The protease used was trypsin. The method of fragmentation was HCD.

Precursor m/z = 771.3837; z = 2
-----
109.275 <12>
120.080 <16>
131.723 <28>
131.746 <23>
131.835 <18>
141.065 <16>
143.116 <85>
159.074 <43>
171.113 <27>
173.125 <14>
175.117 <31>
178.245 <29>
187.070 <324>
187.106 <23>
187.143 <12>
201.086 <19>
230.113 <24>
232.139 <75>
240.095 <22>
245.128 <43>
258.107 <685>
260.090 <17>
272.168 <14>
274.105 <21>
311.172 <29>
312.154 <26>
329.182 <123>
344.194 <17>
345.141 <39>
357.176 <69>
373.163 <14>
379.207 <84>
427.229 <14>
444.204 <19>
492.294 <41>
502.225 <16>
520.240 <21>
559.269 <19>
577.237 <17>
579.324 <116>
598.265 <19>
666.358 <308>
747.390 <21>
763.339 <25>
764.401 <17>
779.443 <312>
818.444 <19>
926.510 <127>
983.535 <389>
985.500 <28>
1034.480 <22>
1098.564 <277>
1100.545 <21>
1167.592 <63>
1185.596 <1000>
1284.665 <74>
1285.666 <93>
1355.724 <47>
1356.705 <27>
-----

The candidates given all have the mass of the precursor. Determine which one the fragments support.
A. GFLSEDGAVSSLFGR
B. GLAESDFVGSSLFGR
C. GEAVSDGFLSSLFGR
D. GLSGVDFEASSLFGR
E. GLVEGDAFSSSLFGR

Answer: C (GEAVSDGFLSSLFGR).

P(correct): 99%
Peak identities: {"y11": 1185.596, "b3": 258.107, "y9": 983.535, "b2": 187.070, "y7": 779.443, "y6": 666.358, "y10": 1098.564, "y8": 926.510, "a4": 329.182, "y5": 579.324, "y12 M+1": 1285.666, "int(AV-CO)": 143.116, "y3": 379.207, "y2": 232.139, "y12": 1284.665, "b4": 357.176, "y11-H2O": 1167.592, "a2": 159.074, "y4": 492.294, "y1": 175.117, "int(AV)": 171.113, "b8": 763.339, "a3": 230.113, "int(VS)": 187.106, "b3-H2O": 240.095, "int(EA)": 201.086, "b5": 444.204, "int(SDG)": 260.090, "imm(F)": 120.080}